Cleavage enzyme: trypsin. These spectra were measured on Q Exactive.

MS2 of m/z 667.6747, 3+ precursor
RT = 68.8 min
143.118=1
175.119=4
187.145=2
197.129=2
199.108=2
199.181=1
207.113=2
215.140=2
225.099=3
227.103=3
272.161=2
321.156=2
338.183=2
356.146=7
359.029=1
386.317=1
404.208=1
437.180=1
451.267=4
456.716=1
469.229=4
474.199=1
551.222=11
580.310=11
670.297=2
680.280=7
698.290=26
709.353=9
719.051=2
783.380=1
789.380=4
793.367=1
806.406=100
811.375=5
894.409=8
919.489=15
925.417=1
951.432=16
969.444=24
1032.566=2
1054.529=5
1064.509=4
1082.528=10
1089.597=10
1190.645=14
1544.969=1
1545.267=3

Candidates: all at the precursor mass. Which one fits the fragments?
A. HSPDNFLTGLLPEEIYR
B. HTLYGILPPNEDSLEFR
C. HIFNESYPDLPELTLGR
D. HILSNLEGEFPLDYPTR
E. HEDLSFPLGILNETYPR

Answer: A
Count of matched b and y ions: 18 for A, 1 for B, 2 for C, 2 for D and 1 for E.

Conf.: very high, 99%
Assigned peaks:
mz,ion
175.12,y(1)+
338.18,y(2)+
451.27,y(3)+
580.31,y(4)+
709.35,y(5)+
806.41,y(6)+
919.49,y(7)+
1032.57,y(8)+
1089.60,y(9)+
1190.65,y(10)+
225.10,b(2)+
437.18,b(4)+
551.22,b(5)+
698.29,b(6)+
811.38,b(7)+
456.72,b(8)++
969.44,b(9)+
1082.53,b(10)+
321.16,y(2)-NH3+
789.38,y(6)-NH3+
680.28,b(6)-H2O+
793.37,b(7)-H2O+
894.41,b(8)-H2O+
951.43,b(9)-H2O+
1064.51,b(10)-H2O+
670.30,a(6)+
783.38,a(7)+
1054.53,a(10)+
187.15,int LT-CO
197.13,int LT-H2O
199.11,int PE-CO
215.14,int LT
227.10,int PE
272.16,int LTG
356.15,int PEE
469.23,int LPEE
474.20,int PDNF